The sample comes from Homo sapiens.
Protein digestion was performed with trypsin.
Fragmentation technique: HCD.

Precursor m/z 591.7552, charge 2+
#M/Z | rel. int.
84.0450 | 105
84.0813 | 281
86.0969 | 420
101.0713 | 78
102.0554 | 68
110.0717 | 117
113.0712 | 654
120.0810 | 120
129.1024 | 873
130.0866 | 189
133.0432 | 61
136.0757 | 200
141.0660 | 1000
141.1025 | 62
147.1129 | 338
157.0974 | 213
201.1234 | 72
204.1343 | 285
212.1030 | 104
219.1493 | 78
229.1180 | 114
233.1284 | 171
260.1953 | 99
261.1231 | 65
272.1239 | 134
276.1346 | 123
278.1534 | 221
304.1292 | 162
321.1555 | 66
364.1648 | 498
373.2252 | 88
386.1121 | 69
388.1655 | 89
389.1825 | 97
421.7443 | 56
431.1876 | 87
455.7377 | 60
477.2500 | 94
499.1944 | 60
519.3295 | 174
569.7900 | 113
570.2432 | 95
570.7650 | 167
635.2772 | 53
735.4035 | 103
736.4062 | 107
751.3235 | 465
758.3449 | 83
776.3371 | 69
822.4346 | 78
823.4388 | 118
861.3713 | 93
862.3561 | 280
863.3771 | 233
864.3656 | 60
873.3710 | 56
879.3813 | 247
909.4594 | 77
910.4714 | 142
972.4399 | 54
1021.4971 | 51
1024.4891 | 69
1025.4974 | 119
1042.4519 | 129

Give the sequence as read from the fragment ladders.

Charge 2+ and m/z 591.7552 put the neutral mass of the precursor at 1181.496 Da.

y fragments, read from the C-terminus, starting with one water and one proton (19.018):
y1 147.1129: +128.0951 = K
y2 204.1343: +57.0214 = G
y3 364.1648: +160.0305 = C(+57.02)
y4 477.2500: +113.0852 = L/I
y6 751.3235: +274.0735 = a gap that could be C(+57.02) + N
y7 879.3813: +128.0578 = Q
y8 1042.4519: +163.0706 = Y
Final y -> MH+: 140.05 = P with the terminal +43.01

Stepping through the b ions from the N-terminus, beginning from a proton (1.007):
b1 141.0660: +140.0587 = P with the terminal +43.01
b2 304.1292: +163.0632 = Y

That gives (carb)-PYQ(274.0735 Da)LC(cam)GK; these steps do not settle the rest. Any L could be I.

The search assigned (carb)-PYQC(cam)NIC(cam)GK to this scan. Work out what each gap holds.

274.0735: C(cam)N, 274.074 by calculation
The whole peptide comes to 1181.496 Da, against 1181.496 measured.

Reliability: 99%
Assigned peaks: 84.0450 Imm-Q-NH3, 84.0813 Imm-K-NH3, 86.0969 Imm-L/I, 101.0713 Imm-Q, 113.0712 a1, 129.1024 y1-H2O, 130.0866 y1-NH3, 133.0432 Imm-C(cam), 136.0757 Imm-Y, 141.0660 b1, 147.1129 y1, 204.1343 y2, 276.1346 a2, 304.1292 b2, 364.1648 y3, 388.1655 C(cam)NI internal, 477.2500 y4, 751.3235 y6, 862.3561 y7-NH3, 879.3813 y7, 1042.4519 y8